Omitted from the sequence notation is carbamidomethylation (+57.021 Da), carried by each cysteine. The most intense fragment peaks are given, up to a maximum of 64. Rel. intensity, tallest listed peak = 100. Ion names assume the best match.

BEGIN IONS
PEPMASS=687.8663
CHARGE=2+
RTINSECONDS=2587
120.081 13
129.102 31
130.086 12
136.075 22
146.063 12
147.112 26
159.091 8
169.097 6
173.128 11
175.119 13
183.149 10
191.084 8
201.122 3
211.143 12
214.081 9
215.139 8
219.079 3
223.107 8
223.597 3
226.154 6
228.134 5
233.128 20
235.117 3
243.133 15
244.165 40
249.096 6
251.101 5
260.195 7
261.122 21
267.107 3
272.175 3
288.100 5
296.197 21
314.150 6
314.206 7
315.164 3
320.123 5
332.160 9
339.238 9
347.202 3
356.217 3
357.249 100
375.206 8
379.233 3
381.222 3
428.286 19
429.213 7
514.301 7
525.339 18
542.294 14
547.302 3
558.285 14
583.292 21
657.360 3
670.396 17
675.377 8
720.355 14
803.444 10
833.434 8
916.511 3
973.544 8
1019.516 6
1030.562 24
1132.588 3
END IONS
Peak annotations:
mz,ion
159.091,immonium W
175.119,y1
215.139,a2
243.133,b2
356.217,b3
514.301,a4
542.294,b4
558.285,y9-NH3^2
583.292,y5
720.355,y6
833.434,y7
1019.516,y8
1132.588,y9
Sequence: LEIWIHPSHSR
Match confidence: confident, 99%
Not ruled out: none
PTMs: none | Molecular formula: C63H95N19O16 | Mass error: -1.7 ppm | Bonds covered: 6 of 10 | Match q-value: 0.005 | Taxon: Mus musculus | Measured neutral mass: 1373.718 Da | Residues the ladder does not order: L1-E2, P7-S10

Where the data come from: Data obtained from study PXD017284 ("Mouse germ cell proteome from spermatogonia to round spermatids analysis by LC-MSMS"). The sample analysed here came from Mus musculus. Sample conditions: material: male germ cells; fraction: fraction 4. The digestion used trypsin. Instrument = Q Exactive HF; fragmentation = HCD.